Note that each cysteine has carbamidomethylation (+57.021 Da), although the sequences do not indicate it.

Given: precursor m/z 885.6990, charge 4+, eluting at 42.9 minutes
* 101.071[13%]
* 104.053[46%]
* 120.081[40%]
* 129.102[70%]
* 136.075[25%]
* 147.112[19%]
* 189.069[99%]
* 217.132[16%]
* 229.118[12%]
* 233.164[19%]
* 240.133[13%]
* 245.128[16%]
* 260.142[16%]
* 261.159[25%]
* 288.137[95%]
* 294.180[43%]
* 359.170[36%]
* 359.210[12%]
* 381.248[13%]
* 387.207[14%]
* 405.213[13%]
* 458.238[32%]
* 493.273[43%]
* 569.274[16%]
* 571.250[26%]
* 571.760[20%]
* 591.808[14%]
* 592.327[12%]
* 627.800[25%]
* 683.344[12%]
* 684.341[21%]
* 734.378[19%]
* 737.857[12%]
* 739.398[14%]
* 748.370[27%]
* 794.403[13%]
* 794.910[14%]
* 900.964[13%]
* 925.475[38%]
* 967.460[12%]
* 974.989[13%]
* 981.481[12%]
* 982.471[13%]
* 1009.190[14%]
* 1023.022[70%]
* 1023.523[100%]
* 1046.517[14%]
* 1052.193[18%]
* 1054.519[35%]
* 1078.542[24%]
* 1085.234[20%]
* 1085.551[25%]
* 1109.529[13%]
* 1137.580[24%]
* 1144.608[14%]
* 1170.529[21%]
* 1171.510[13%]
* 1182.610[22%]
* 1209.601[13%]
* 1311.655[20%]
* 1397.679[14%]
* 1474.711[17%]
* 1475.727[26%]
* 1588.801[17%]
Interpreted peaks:
  147.112 y1
  294.180 y2
  493.273 y4
  925.475 y8
  1054.519 y9
  1182.610 y10
  591.808 y10++
  1311.655 y11
  1474.711 y12
  737.857 y12++
  794.403 y13++
  900.964 y15++
  1023.022 y17++
  189.069 b2
  288.137 b3
  387.207 b4
  627.800 b11++
  684.341 b12++
  748.370 b13++
  129.102 y1-H2O
  405.213 y3-NH3
  1078.542 y18-NH3++
  260.142 a3
  359.210 a4
  217.132 PF-CO internal
  229.118 VE internal
  245.128 PF internal
  359.170 PFN internal
  458.238 PFNV internal
  101.071 imm(Q)
  104.053 imm(M)
  120.081 imm(F)
  136.075 imm(Y)
  794.910 y13++ isotope
  1023.523 y17++ isotope
  1475.727 y12 isotope
Best match: MGVVECAKHELLQPFNVLYEKEGEFVAQFK (high)
Mods: only the fixed ones; Monoisotopic mass: 3538.7629 Da; Matched intensity: 72%; Bond coverage: 16 of 29; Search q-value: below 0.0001; From protein: Proliferation-associated protein 2G4 (PA2G4, Q9UQ80); Position in protein: 291-320

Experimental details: This one is from Homo sapiens. Enzyme used for proteolysis: trypsin. Recorded with HCD fragmentation (instrument: Orbitrap Exploris 240).